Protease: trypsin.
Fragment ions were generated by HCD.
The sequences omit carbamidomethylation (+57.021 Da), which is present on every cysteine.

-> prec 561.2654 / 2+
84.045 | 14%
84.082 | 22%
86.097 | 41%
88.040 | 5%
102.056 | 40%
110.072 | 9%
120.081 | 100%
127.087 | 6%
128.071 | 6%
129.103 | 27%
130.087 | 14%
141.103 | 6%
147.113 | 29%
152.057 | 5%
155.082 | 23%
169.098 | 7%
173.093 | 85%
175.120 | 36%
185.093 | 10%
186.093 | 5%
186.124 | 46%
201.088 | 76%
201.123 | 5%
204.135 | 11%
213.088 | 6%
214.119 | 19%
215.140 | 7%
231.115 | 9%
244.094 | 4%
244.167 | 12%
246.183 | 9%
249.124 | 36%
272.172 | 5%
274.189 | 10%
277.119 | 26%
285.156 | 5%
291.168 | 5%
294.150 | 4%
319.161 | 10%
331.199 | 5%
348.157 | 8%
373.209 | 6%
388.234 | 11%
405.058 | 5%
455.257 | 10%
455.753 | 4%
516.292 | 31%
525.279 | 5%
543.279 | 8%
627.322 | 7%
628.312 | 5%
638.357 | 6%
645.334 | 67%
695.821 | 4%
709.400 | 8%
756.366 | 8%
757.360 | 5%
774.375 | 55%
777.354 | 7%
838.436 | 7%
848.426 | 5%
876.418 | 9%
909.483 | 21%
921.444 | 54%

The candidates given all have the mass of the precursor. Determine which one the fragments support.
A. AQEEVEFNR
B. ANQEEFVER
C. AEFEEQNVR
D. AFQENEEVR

AEFEEQNVR, listed as C.

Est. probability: 99%
Ions assigned: 84.045: imm. E-H2O, 102.056: imm. E, 120.081: imm. F, 173.093: a2, 175.120: y1, 186.124: int(NV-CO), 201.088: b2, 214.119: int(NV), 249.124: int(EF-CO), 274.189: y2, 277.119: int(EF), 348.157: b3, 388.234: y3, 516.292: y4, 627.322: y5-H2O, 628.312: y5-NH3, 645.334: y5, 756.366: y6-H2O, 774.375: y6, 921.444: y7